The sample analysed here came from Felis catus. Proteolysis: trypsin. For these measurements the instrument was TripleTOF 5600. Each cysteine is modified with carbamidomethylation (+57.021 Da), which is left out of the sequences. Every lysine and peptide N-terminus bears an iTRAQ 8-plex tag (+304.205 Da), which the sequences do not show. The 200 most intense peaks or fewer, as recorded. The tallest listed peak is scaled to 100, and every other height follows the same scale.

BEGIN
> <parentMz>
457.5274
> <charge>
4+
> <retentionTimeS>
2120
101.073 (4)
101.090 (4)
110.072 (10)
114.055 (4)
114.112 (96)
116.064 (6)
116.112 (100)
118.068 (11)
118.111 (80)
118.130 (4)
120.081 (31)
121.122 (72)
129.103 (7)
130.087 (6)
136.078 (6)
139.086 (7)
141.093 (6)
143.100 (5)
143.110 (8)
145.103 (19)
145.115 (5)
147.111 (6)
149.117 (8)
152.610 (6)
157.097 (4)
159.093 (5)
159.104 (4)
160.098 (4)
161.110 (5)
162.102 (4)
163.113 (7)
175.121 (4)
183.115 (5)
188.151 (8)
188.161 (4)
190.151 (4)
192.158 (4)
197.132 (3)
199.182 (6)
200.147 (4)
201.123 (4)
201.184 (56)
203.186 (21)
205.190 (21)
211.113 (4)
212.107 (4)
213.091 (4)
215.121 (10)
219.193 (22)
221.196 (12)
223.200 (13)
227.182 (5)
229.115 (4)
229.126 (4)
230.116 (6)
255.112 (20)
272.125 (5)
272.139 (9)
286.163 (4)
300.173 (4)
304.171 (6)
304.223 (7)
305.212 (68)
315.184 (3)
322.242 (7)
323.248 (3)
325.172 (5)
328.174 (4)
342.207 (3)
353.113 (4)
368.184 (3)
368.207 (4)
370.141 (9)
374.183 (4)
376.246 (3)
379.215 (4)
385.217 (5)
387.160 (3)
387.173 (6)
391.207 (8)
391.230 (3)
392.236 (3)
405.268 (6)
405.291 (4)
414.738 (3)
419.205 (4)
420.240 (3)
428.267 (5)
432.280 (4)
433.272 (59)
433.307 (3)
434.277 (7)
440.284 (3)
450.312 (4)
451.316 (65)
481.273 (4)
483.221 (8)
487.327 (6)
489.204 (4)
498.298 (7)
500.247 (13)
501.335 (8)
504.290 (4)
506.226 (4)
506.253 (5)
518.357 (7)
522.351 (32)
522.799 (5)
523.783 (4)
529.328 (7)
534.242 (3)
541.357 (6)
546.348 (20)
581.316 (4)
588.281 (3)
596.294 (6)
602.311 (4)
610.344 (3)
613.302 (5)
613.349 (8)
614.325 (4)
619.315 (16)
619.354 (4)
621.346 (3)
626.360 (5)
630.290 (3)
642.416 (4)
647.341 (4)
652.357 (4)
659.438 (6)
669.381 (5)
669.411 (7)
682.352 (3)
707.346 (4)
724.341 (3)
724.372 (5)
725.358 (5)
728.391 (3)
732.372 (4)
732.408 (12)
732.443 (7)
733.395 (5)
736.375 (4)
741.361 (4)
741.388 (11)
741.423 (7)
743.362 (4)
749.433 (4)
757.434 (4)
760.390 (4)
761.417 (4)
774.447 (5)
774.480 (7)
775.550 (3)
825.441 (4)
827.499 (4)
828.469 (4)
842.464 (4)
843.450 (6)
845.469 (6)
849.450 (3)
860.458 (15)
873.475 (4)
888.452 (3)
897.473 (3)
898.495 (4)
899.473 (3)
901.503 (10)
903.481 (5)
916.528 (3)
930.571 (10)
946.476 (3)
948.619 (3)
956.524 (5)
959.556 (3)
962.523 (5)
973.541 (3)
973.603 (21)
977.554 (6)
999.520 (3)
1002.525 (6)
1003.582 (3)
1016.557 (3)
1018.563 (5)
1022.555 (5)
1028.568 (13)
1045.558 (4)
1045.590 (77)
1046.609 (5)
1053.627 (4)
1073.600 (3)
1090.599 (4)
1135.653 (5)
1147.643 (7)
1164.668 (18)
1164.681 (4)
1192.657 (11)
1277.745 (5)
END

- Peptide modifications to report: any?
  No modifications to list.

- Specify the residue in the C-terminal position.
  K (lysine).

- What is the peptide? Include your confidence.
  QLLDRDFLAK [99%]

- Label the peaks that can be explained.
  116.112 → tag reporter
114.112 → tag reporter
118.111 → tag reporter
1045.590 → b6
121.122 → tag reporter
305.212 → cleaved tag
451.316 → y1
433.272 → b1
522.351 → y2
546.348 → b2
1164.668 → a7
1028.568 → b6-NH3
500.247 → internal LDRD
1192.657 → b7
930.571 → b5
529.328 → b2-NH3
774.480 → b4
498.298 → internal LLDR
434.277 → b1 iso1
518.357 → a2
405.268 → a1
659.438 → b3
385.217 → internal LDR
757.434 → b4-NH3
1053.627 → y6
419.205 → internal RDF
642.416 → b3-NH3
387.160 → internal DRD
433.307 → y1-H2O

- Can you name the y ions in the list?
  y1, y2 and y6.

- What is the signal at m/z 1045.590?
  m/z 1045.590 is identified as b6, representing the first 6 residues (QLLDRD), charge 1+.

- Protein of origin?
  non-specific serine/threonine protein kinase (STK10, A0ABI7Y9T8), residues 691 to 700.

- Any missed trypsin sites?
  1, located after R5.